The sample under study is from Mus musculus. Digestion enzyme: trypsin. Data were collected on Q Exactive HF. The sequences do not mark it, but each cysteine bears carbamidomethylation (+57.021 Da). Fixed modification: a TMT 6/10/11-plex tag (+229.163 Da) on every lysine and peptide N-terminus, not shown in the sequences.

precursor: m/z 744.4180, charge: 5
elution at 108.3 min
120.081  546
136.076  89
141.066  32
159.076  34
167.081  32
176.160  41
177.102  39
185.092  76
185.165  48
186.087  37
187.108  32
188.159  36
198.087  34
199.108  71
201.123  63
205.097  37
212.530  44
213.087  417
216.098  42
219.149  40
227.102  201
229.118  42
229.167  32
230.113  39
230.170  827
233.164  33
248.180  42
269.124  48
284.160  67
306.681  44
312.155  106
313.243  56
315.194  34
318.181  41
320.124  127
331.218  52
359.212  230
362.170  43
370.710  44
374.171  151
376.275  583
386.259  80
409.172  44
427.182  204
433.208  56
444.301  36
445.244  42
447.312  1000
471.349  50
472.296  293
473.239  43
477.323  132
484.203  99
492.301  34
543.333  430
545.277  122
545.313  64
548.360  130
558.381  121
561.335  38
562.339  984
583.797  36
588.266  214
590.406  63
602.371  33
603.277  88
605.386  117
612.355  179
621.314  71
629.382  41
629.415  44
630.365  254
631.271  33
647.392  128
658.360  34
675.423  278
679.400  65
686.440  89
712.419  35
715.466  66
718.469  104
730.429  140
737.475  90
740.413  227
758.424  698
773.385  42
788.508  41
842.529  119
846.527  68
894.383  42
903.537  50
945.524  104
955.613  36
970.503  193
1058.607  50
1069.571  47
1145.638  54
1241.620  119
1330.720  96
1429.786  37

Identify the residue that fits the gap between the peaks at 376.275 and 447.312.
Here the gap is 71.037, a match for alanine (A) with its residue mass of 71.037.

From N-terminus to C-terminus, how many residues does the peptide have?
Peptide length = 29 residues.

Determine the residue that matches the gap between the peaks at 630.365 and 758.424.
The distance between the peaks is 128.059, which fits the residue mass of glutamine (Q), 128.059.

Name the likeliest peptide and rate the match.
ELASQPDVDGFLVGGASLKPEFVDIIN(deam)AK [very high, 99%]

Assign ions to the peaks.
[(120.081, "imm(F)"), (141.066, "int(AS-H2O)"), (159.076, "int(AS)"), (177.102, "int(GF-CO)"), (185.092, "int(PD-CO)"), (186.087, "int(GGA)"), (198.087, "int(SQ-H2O)"), (199.108, "int(PE-CO)"), (201.123, "int(SL)"), (205.097, "int(GF)"), (213.087, "int(PD)"), (216.098, "int(SQ)"), (227.102, "int(PE)"), (229.118, "int(DI)"), (230.170, "tag ion"), (312.155, "int(PDV)"), (318.181, "int(GFL)"), (320.124, "int(DGF)"), (331.218, "a1"), (359.212, "b1"), (362.170, "int(FVD)"), (374.171, "int(PEF)"), (376.275, "y1"), (427.182, "int(PDVD)"), (433.208, "int(DGFL)"), (444.301, "a2"), (447.312, "y2"), (471.349, "int(LK)"), (472.296, "b2"), (473.239, "int(PEFV)"), (484.203, "int(PDVDG)"), (543.333, "b3"), (545.313, "y3-NH3"), (558.381, "int(SLK)"), (562.339, "y3"), (588.266, "int(PEFVD)"), (602.371, "a4"), (612.355, "b4-H2O"), (629.415, "int(ASLK)"), (630.365, "b4"), (631.271, "int(PDVDGF)"), (675.423, "y4"), (730.429, "a5"), (740.413, "b5-H2O"), (758.424, "b5"), (788.508, "y5"), (903.537, "y6"), (970.503, "b7"), (1069.571, "b8"), (1241.620, "b10")]

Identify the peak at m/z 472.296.
Peak at m/z 472.296, assigned b2: the first 2 residues (EL), charge 1+.

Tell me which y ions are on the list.
y1, y2, y3, y4, y5 and y6.

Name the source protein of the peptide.
Triosephosphate isomerase (Tpi1, P17751), residues 220 to 248.

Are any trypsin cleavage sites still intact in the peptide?
Missed cleavages: none.